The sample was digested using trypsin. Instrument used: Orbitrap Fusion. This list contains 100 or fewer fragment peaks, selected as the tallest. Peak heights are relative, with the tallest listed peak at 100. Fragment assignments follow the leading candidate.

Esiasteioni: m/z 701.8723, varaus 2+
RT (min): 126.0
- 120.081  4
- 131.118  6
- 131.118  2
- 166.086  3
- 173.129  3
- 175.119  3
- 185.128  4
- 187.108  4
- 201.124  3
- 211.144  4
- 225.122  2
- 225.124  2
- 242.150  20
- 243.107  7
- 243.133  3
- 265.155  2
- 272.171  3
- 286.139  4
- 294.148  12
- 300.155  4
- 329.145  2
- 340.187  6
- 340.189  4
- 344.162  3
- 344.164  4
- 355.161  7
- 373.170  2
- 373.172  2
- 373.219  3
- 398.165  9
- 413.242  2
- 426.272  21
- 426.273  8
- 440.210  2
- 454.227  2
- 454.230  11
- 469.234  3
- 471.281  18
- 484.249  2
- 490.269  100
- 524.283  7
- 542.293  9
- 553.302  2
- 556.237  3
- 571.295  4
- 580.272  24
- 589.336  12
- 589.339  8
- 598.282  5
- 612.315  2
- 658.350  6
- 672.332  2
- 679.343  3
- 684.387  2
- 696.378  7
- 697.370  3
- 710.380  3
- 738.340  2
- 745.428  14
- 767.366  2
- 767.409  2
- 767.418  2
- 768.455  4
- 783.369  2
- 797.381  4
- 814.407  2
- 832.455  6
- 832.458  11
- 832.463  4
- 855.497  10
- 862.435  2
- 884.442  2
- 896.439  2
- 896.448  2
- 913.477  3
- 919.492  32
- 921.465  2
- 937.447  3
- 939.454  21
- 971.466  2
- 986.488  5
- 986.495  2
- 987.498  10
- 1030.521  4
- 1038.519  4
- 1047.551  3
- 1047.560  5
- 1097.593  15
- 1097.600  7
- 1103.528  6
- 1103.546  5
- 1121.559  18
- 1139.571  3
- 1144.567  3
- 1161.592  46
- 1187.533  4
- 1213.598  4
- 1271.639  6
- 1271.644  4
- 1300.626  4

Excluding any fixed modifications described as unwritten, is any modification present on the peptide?
Yes: oxidation on M12.

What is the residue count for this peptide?
13 amino acid residues.

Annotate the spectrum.
b2-NH3 at 225.124; b2 at 242.150; internal QN at 243.107; y2 at 294.148; internal PVM(ox) at 344.164; y7²⁺ at 373.219; y4-CH4SO at 426.272; b4 at 484.249; y4 at 490.269; y10²⁺ at 524.283; y5 at 589.339; y7 at 745.428; b8-NH3 at 797.381; b8 at 814.407; y8 at 832.458; y9-CH4SO at 855.497; b9-NH3 at 896.448; b9 at 913.477; y9 at 919.492; y10-NH3 at 1030.521; y10 at 1047.551; y11-CH4SO at 1097.593; y11-NH3 at 1144.567; y11 at 1161.592; y12-H2O at 1271.639

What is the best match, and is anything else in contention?
IQNQSSGVVPVM(ox)K
Reliability: very high
Lower-ranked matches: none found

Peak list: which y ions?
y2, y4, y5, y7, y8, y9, y10 and y11.